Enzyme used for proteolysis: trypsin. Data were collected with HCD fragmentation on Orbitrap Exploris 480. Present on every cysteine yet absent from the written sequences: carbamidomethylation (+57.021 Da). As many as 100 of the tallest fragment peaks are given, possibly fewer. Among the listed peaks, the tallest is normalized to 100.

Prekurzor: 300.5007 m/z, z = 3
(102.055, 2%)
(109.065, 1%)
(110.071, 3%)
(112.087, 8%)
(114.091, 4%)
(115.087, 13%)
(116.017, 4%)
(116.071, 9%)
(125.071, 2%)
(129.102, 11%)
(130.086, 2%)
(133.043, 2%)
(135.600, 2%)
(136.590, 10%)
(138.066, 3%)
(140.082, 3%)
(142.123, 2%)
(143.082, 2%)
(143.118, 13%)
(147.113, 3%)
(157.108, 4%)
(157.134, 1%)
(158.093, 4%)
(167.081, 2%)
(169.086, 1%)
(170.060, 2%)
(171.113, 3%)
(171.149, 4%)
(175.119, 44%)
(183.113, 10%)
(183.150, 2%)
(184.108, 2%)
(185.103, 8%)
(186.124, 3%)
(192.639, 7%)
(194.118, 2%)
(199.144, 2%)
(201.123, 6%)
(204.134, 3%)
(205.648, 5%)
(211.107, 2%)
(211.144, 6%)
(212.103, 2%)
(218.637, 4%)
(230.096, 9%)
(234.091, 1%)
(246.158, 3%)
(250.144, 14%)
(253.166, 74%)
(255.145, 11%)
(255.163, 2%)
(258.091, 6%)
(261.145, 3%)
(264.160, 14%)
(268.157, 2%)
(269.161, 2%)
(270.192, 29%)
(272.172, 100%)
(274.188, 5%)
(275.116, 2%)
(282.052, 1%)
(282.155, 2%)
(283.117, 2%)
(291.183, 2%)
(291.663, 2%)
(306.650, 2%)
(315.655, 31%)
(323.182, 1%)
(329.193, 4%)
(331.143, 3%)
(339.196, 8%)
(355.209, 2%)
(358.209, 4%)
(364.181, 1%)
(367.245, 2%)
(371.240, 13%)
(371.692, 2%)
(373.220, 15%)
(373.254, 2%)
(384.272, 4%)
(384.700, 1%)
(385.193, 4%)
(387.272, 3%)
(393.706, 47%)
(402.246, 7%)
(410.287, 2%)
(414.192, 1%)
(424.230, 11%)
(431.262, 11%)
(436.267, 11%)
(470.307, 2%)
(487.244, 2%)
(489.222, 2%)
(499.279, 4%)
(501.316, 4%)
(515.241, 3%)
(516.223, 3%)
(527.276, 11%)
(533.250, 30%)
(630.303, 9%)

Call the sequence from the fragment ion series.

The precursor sits at m/z 300.5007 with charge 3+, so the neutral mass is 898.480 Da.

The y ladder begins at 19.018 (water plus a proton) and is read from the C-terminus:
y1 175.119: +156.101 = R
y2 272.172: +97.053 = P
y3 373.220: +101.048 = T
y4 533.250: +160.030 = C(+57.02)
y5 630.303: +97.053 = P
Beyond the last y ion, up to the whole peptide (MH+): 269.18 = a gap that fits L/I + R (order open)

b ladder as read from the N-terminus, with a proton (1.007) as the base:
b2 270.192: +269.185 = a gap that fits L/I + R (order open)
b3 367.245: +97.053 = P
b4 527.276: +160.031 = C(+57.02)
Difference between MH+ less water and the last b ion: 354.20 = residues not identified by this step

These steps get as far as [269.185 Da]PCTPR, leaving the gaps open.

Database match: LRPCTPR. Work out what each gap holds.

269.185: LR, 269.185 by calculation
Whole peptide: calculated 898.481 Da, measured 898.480.

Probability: 99%
Ion assignments:
  175.12 y1 +R
  272.17 y2 +P
  136.59 y2^2
  373.22 y3 +T
  533.25 y4 +C
  630.30 y5 +P
  315.66 y5^2
  393.71 y6^2 +R
  270.19 b2 +LR
  135.60 b2^2
  367.25 b3 +P
  527.28 b4 +C
  157.11 y1-18
  158.09 y1-17
  255.15 y2-17
  355.21 y3-18
  515.24 y4-18
  516.22 y4-17
  306.65 y5-18^2
  384.70 y6-18^2
  385.19 y6-17^2
  253.17 b2-17
  499.28 a4
  230.10 PC-28 internal
  258.09 PC internal
  414.19 RPC internal
  112.09 immonium R-17
  133.04 immonium C(cam)